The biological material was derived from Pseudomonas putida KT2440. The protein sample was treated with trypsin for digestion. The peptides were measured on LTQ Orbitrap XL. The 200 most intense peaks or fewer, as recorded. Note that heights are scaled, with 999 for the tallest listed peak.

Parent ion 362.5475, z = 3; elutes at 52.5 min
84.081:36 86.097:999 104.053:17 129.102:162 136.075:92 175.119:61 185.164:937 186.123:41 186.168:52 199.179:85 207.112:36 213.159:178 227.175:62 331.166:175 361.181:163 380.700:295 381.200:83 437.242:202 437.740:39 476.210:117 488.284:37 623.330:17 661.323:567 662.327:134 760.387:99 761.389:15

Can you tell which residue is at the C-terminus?
R = arginine.

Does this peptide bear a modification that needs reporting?
Nope.

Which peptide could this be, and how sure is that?
VILVGKDGER, 99%

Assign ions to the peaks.
86.097 Imm-L/I
185.164 a2
661.323 y6
380.700 y7²⁺
437.242 y8²⁺
213.159 b2
331.166 y6²⁺
662.327 y6 isotope
476.210 y4
760.387 y7
199.179 int IL-CO
381.200 y7²⁺ isotope
227.175 int IL
175.119 y1
186.168 a2 isotope
186.123 int GK
437.740 y8²⁺ isotope
84.081 Imm-K-NH3
761.389 y7 isotope